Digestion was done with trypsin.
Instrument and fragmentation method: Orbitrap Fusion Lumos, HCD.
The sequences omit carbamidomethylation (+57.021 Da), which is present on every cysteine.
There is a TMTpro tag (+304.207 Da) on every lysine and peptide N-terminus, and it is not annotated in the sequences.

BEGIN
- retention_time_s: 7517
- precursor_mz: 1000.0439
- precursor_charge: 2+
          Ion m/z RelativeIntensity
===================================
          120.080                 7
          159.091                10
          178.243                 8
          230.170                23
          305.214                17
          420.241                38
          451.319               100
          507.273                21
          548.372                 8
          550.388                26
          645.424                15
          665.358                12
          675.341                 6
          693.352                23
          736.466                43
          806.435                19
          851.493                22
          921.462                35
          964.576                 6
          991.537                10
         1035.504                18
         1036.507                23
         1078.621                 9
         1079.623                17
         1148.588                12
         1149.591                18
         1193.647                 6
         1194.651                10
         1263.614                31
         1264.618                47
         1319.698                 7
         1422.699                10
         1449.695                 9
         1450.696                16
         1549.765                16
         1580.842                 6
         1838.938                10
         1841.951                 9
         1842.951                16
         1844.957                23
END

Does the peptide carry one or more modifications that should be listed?
No, nothing to report.

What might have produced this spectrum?
* DSWLDNIDWVK	99%

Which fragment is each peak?
Imm-W (159.09), intact tag (305.21), b1 (420.24), y1 (451.32), b2 (507.27), y2 (550.39), a3 (665.36), b3-H2O (675.34), b3 (693.35), y3 (736.47), b4 (806.44), y4 (851.49), b5 (921.46), y5 (964.58), precursor-NH3++ (991.54), b6 (1035.50), b6 13C (1036.51), y6 (1078.62), b7 (1148.59), y7 (1193.65), b8 (1263.61), b8 13C (1264.62), b9 (1449.70)

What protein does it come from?
CD2 antigen cytoplasmic tail-binding protein 2 (CD2BP2, O95400), residues 117 to 127.